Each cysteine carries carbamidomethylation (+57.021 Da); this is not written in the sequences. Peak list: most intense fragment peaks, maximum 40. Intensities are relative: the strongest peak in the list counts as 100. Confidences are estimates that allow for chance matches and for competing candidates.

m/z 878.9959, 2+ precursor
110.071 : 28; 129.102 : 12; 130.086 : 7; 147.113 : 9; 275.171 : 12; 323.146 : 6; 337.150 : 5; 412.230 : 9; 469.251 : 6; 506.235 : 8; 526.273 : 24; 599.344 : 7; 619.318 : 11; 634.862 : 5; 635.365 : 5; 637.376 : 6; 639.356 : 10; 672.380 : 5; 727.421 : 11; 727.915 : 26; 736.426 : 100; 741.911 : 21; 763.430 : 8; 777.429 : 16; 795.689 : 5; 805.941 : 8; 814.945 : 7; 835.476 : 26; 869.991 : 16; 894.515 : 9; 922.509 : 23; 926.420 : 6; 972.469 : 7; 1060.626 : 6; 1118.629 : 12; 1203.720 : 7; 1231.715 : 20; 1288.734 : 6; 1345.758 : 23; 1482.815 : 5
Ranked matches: {"GLDPARVNVPVIGGHAGK": 0.99}
Mods: none | Molecular formula: C77H129N25O22 | Error: +1.6 ppm | Matched intensity: 82% | From protein: Malate dehydrogenase, mitochondrial (MDH2, P40926)
Peak labels: imm(H) (110.071); y1-18 (129.102); y1-17 (130.086); y1 (147.113); y3 (275.171); int(GGHA) (323.146); y4 (412.230); y5 (469.251); y6 (526.273); int(PARVNV) (637.376); y7 (639.356); y15-17^2+ (727.915); y15^2+ (736.426); b15^2+ (741.911); b16^2+ (777.429); b17^2+ (805.941); y9 (835.476); parent-18^2+ (869.991); a9 (894.515); b9 (922.509); b11 (1118.629); a12 (1203.720); b12 (1231.715); b13 (1288.734); b14 (1345.758); b15 (1482.815)

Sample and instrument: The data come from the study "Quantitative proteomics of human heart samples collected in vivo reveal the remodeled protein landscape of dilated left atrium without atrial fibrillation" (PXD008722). Species of origin: Homo sapiens. Sample details: material: right atrium biopsy; clinical group: mitral valve regurgitation; fraction: 4. The protein sample was treated with trypsin for digestion. The fragmentation method was HCD, and the measurements were made on Q Exactive.